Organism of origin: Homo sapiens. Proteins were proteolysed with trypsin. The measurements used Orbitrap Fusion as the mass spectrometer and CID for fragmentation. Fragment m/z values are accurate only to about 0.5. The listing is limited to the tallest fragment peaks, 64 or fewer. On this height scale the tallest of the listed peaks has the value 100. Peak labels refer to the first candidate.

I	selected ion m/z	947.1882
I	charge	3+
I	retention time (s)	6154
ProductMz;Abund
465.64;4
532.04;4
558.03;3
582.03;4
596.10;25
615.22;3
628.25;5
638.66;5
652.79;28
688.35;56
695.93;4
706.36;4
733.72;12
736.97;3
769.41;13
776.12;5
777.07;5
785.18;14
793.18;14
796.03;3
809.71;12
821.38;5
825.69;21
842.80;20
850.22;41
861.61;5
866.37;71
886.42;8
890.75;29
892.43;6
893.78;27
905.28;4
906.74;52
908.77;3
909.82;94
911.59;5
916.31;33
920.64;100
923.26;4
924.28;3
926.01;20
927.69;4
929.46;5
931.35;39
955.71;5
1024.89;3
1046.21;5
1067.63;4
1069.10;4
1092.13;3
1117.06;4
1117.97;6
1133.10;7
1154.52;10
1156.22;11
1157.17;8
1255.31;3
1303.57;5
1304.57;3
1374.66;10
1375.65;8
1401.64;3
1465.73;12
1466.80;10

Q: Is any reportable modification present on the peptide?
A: Yes. To report: a TMT 6/10/11-plex tag on the N-terminus, a TMT 6/10/11-plex tag on K1, oxidation on M14 and a TMT 6/10/11-plex tag on K19.

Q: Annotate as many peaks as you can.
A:
821.38 y5
1156.22 y8
628.25 y9^2
1465.73 y11
733.72 y11^2
825.69 y13^2
596.10 b6^2
1303.57 b7
652.79 b7^2
1374.66 b8
793.18 b10^2
842.80 b11^2
1067.63 b15^2
688.35 b8^2 or y4-H2O
1157.17 y8+i
1304.57 b7+i
1375.65 b8+i
1466.80 y11+i

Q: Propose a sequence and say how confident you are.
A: [TMT6plex]-K[TMT6plex]FAQEQIAPLVSTM[Oxidation]DENSK[TMT6plex], probability 99%

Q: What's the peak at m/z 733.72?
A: m/z 733.72 is identified as y11^2, representing the last 11 residues (PLVSTMDENSK), charge 2+.

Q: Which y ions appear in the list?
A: y5, y8, y9, y11 and y13.